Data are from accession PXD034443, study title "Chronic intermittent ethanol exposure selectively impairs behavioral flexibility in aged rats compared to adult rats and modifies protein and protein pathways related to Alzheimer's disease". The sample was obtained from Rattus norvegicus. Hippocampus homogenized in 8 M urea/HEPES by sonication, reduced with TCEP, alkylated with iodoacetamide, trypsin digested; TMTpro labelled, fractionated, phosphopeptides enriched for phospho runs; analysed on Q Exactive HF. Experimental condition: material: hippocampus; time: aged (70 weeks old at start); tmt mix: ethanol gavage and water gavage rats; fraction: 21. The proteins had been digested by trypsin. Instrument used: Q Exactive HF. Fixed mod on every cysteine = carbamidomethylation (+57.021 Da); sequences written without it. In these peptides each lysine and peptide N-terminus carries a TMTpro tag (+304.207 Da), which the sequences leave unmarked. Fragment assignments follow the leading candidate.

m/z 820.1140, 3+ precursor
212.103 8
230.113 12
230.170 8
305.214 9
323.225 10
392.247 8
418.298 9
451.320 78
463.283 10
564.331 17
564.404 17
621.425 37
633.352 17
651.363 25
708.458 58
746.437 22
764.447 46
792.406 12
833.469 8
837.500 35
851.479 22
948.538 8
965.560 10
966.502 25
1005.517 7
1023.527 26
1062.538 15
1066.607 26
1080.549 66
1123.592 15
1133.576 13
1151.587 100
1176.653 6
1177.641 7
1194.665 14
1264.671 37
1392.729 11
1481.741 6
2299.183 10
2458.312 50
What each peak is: y1 +K 451.320, y2 +I 564.404, y3 +G 621.425, y4 +S 708.458, y5 +E 837.500, y6 +Q 965.560, y7 +T 1066.607, y8 +Q 1194.665, b1 +S 392.247, b2 +A 463.283, b3 +T 564.331, b4 +S 651.363, b5 +L 764.447, b6 +S 851.479, b7 +N(deam) 966.502, b8 +G 1023.527, b9 +G 1080.549, b10 +A 1151.587, b11 +I 1264.671, b12 +Q 1392.729, y6-NH3 948.538, y8-H2O 1176.653, y8-NH3 1177.641, b4-H2O 633.352, b5-H2O 746.437, b6-H2O 833.469, b8-H2O 1005.517, b9-H2O 1062.538, b10-H2O 1133.576, a10 1123.592, int QT-H2O 212.103, int QT 230.113, tag ion 305.214
Best hit: SATSLSN(deam)GGAIQTQESGIK (99%)
Modifications: deamidation on N7 | Chemical formula: C91[13C]14H178N24[15N]4O38 | Precursor error: -0.3 ppm | Intensity explained: 89% | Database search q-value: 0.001